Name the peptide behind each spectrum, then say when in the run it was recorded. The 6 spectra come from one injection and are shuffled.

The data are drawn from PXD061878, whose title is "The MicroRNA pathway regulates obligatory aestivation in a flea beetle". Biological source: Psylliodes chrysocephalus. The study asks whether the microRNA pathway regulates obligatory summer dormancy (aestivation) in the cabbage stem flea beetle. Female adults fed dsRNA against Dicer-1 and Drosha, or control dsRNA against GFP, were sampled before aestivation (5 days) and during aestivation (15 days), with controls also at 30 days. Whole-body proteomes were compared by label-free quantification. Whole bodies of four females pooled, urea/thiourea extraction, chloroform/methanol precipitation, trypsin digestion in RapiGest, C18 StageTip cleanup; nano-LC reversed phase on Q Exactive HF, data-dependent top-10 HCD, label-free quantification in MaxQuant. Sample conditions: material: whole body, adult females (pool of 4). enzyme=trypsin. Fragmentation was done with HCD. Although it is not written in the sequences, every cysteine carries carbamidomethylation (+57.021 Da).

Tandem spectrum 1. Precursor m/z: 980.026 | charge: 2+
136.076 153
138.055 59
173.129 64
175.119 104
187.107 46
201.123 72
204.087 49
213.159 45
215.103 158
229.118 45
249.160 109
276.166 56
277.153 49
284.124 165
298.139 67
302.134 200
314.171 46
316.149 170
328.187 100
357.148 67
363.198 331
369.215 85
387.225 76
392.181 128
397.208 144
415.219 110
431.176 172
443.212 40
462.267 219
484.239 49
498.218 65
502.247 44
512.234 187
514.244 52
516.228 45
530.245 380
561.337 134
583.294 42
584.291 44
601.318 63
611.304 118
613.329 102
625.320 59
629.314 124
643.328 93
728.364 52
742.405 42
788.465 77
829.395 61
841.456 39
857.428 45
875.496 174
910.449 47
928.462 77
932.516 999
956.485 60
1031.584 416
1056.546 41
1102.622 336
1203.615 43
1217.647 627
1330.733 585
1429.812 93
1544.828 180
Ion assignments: y_9+ (932.52) | y_12+ (1217.65) | y_13+ (1330.73) | y_10+ (1031.58) | b_5+ (530.25) | y_11+ (1102.62) | y_3+ (363.20) | y_4+ (462.27) | b_3+ (302.13) | b_5-H2O+ (512.23) | y_15+ (1544.83) | y_8+ (875.50) | internal DSID (431.18) | internal DSI (316.15) | b_3-H2O+ (284.12) | b_2+ (215.10) | b_4-H2O+ (397.21) | y_5+ (561.34) | b_6+ (629.31) | b_6-H2O+ (611.30) | b_4+ (415.22) | y_1+ (175.12) | internal IDV (328.19) | y_14+ (1429.81) | b_9+ (928.46) | y_7+ (788.47) | a_4+ (387.23) | internal SI (201.12) | internal DSI-H2O (298.14) | internal SI-CO (173.13) | a_6+ (601.32) | y_2+ (276.17) | b_9-H2O+ (910.45) | a_2+ (187.11) | internal ID (229.12) | b_8+ (857.43) | internal VL (213.16) | a_5+ (502.25) | b_7+ (742.41) | internal DVLD (443.21)
Proposed sequence: VDSIDVLDAVGSNIVVSTR [99%]
Elution time: 76.9 minutes

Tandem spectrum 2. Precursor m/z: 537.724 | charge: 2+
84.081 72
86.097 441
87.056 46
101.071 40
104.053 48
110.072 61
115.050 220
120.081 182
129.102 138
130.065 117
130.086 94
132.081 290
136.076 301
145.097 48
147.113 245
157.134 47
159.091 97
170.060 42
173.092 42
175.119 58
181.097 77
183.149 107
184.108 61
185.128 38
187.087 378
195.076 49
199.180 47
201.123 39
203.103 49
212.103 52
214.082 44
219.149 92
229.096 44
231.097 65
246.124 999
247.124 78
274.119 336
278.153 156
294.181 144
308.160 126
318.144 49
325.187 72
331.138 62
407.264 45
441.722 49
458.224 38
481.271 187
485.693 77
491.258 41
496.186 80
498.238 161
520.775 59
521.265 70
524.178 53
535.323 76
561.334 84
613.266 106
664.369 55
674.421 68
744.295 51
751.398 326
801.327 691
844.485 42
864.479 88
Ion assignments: a_2+ (246.12) | y_7+ (801.33) | b_2+ (274.12) | Y immonium (136.08) | y_1+ (147.11) | y_4+ (498.24) | y_2+ (278.15) | y_1-H2O+ (129.10) | y_5+ (613.27) | W immonium (159.09) | y_1-NH3+ (130.09) | y_8-NH3++ (485.69) | K-NH3 immonium (84.08) | b_3+ (331.14) | M immonium (104.05)
Proposed sequence: SWGMDGYMK [99%]
Likely also present: NPISEQLFK/2 at m/z 538.29, with b_2+ (212.10) | y_2+ (294.18) | b_3+ (325.19) | y_3+ (407.26) | y_4+ (535.32) | y_5+ (664.37) | y_6+ (751.40) | y_7+ (864.48)
Elution time: 37.0 minutes

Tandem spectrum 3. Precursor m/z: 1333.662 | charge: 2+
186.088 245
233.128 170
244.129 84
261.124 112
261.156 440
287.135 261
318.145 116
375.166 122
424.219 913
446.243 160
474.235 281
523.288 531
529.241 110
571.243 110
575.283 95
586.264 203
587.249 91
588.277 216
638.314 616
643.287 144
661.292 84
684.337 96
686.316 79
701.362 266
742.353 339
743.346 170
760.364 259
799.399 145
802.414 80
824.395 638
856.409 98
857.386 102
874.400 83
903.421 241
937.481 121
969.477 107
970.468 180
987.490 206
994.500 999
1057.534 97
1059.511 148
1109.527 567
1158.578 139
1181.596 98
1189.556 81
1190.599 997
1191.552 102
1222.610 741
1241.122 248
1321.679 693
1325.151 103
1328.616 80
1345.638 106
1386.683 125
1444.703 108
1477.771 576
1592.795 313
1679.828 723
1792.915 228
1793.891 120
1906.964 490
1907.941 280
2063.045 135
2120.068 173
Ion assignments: y_8+ (994.50) | y_22++ (1190.60) | y_3+ (424.22) | y_10+ (1222.61) | y_15+ (1679.83) | y_11+ (1321.68) | y_6+ (824.40) | y_5+ (638.31) | y_13+ (1477.77) | y_9+ (1109.53) | y_4+ (523.29) | y_17+ (1906.96) | y_2+ (261.16) | b_8-H2O+ (742.35) | y_14+ (1592.80) | internal PYGGV (474.24) | b_3+ (287.14) | b_8+ (760.36) | y_23++ (1241.12) | b_2+ (186.09) | y_16+ (1792.92) | internal PYGGVN (588.28) | b_10+ (987.49) | b_6-H2O+ (586.26) | b_10-NH3+ (970.47) | y_20+ (2120.07) | internal PY-CO (233.13) | b_7-H2O+ (643.29) | y_19+ (2063.05) | internal PYGG (375.17) | y_7+ (937.48) | internal PYG (318.15) | internal PY (261.12) | b_5-H2O+ (529.24) | b_15+ (1444.70) | b_10-H2O+ (969.48) | b_14+ (1345.64) | p-NH3++ (1325.15) | b_9-NH3+ (857.39) | y_22-H2O++ (1181.60) | b_6-NH3+ (587.25) | b_7+ (661.29) | y_2-NH3+ (244.13) | b_9+ (874.40) | b_12+ (1189.56) | b_14-NH3+ (1328.62)
Proposed sequence: GQTPYGGVNLSDGVVLDGLWDVYNK [99%]
Elution time: 80.9 minutes

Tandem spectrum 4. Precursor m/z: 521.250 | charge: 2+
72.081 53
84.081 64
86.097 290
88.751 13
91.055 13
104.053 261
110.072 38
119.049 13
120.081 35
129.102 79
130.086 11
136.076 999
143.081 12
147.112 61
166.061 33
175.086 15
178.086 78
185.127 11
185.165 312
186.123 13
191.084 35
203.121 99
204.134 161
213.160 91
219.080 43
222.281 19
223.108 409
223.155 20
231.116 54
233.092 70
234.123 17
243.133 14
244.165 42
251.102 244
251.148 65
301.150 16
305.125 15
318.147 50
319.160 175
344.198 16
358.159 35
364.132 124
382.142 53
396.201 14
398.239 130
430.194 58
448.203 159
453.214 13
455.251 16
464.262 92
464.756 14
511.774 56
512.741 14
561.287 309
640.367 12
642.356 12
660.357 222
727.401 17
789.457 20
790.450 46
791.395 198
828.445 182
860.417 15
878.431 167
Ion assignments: Y immonium (136.08) | a_2+ (223.11) | internal VI-CO (185.17) | y_5+ (561.29) | L/I immonium (86.10) | M immonium (104.05) | b_2+ (251.10) | y_6+ (660.36) | y_7+ (791.40) | y_3+ (319.16) | y_8+ (878.43) | y_2+ (204.13) | y_4+ (448.20) | b_3-H2O+ (364.13) | internal MV-CO (203.12) | internal VI (213.16) | y_1-H2O+ (129.10) | b_2-H2O+ (233.09) | K-NH3 immonium (84.08) | y_1+ (147.11) | y_4-H2O+ (430.19) | internal MV (231.12) | V immonium (72.08) | b_3+ (382.14) | internal SMV (318.15) | internal SM (219.08) | internal SM-CO (191.08) | internal IED (358.16) | y_3-H2O+ (301.15) | internal MVI (344.20) | y_8-H2O+ (860.42) | y_7++ (396.20) | internal IE (243.13) | p-NH3++ (512.74) | y_2-H2O+ (186.12) | y_1-NH3+ (130.09)
Proposed sequence: YSMVIEDGK [99%]
Elution time: 26.1 minutes

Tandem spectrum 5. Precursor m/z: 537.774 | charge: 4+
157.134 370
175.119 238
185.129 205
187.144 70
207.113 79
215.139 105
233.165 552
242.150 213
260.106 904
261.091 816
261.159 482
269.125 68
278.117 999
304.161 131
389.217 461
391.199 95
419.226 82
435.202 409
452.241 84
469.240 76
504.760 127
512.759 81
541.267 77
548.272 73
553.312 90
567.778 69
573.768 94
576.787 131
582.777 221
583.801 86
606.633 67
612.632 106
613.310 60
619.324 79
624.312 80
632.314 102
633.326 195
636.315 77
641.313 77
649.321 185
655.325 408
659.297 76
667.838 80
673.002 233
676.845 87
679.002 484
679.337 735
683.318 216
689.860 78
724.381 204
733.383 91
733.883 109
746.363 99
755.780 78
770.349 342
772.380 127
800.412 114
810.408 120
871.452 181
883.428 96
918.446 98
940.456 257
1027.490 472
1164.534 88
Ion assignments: internal ME (261.09) | y_19+++ isotope (679.34) | y_19+++ (679.00) | y_9+ (1027.49) | y_3+ (435.20) | y_18+++ (655.33) | a_2+ (157.13) | y_6+ (770.35) | y_8+ (940.46) | y_1+ (175.12) | y_10++ (582.78) | y_5+ (683.32) | b_3+ (242.15) | b_2+ (185.13) | b_15-H2O++ (724.38) | b_13++ (633.33) | y_2+ (304.16) | b_8+ (772.38) | y_14++ (810.41) | b_15++ isotope (733.88) | y_16+++ (612.63) | y_11++ (632.31) | y_13++ (746.36) | y_16++ (918.45) | y_7+ (883.43) | y_10-H2O++ (573.77) | b_15++ (733.38) | y_10+ (1164.53) | b_13-H2O++ (624.31) | b_14++ (689.86) | y_17+++ (636.32)
Proposed sequence: IAGASEKDIVHSGLSFTMER [99%]
Elution time: 40.6 minutes

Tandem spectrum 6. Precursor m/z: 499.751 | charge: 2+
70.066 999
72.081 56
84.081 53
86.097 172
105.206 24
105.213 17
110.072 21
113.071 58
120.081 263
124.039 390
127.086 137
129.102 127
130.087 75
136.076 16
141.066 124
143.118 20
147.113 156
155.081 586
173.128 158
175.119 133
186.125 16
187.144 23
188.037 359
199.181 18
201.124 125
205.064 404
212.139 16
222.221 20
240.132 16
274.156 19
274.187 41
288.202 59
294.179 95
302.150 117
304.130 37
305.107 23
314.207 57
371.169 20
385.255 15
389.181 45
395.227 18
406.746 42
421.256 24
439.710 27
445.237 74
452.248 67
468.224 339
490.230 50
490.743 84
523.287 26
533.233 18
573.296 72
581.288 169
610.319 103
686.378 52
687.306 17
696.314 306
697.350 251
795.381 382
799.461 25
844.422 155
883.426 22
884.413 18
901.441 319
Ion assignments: P immonium (70.07) | b_2+ (155.08) | y_9+ (901.44) | F immonium (120.08) | y_7+ (697.35) | y_1+ (147.11) | y_8+ (844.42) | a_2+ (127.09) | y_1-H2O+ (129.10) | b_3+ (302.15) | y_6+ (610.32) | y_2+ (294.18) | p-H2O++ (490.74) | y_1-NH3+ (130.09) | y_4+ (452.25) | K-NH3 immonium (84.08) | b_4+ (389.18) | y_5+ (523.29) | y_9-H2O+ (883.43) | b_4-H2O+ (371.17) | a_3+ (274.16) | y_3+ (395.23) | y_9-NH3+ (884.41) | b_8-H2O+ (687.31)
Proposed sequence: PGFSSAGTFK [99%]
Likely also present: GM(+15.99)VDCFVR/2 at m/z 500.22, with y_1+ (175.12) | b_2+ (205.06) | y_2+ (274.19) | b_3+ (304.13) | y_3+ (421.26) | y_4+ (581.29) | y_5+ (696.31) | y_6+ (795.38)
Elution time: 24.3 minutes